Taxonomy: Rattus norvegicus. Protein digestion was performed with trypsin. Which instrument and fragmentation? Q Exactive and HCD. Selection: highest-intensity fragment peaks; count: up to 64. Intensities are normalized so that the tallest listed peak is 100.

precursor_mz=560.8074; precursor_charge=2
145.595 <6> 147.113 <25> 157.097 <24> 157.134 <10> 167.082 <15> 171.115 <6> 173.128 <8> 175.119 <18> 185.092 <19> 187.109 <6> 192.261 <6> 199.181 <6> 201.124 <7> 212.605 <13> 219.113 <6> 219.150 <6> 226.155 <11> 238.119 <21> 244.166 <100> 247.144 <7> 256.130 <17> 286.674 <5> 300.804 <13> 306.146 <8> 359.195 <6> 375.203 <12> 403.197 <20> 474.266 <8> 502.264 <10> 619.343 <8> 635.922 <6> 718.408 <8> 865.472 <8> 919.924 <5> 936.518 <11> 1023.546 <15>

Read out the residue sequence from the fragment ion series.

The precursor sits at m/z 560.8074 with charge 2+, so the neutral mass is 1119.600 Da.

Reading from the C-terminal end, the y series starts at water plus a proton (19.018):
y1 147.113: +128.095 = K
y2 244.166: +97.053 = P
y3 359.195: +115.029 = D
y5 619.343: +260.148 = possibly F + L/I (order not shown)
y6 718.408: +99.065 = V
y7 865.472: +147.064 = F
y8 936.518: +71.046 = A
y9 1023.546: +87.028 = S
Last y -> MH+ (whole peptide): 97.06 = P

In the b series, reading runs from the N-terminus and begins at a proton (1.007):
b2 185.092: +184.085 = possibly P + S (order not shown)
b3 256.130: +71.038 = A
b4 403.197: +147.067 = F
b5 502.264: +99.067 = V

Result: PSAFV<260.148>DPK, incomplete where a mass is shown.

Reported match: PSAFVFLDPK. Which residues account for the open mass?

FL weighs 260.152, for the gap of 260.148.
The whole peptide comes to 1119.596 Da, against 1119.600 measured.

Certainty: 99%
Assigned peaks: 147.11 y1+; 157.10 a2+; 167.08 b2-H2O+; 185.09 b2+; 219.11 int(AF); 219.15 int(FV-CO); 226.16 y2-H2O+; 238.12 b3-H2O+; 244.17 y2+; 247.14 int(FV); 256.13 b3+; 306.15 int(SAF); 359.20 y3+; 375.20 a4+; 403.20 b4+; 502.26 b5+; 619.34 y5+; 718.41 y6+; 865.47 y7+; 936.52 y8+; 1023.55 y9+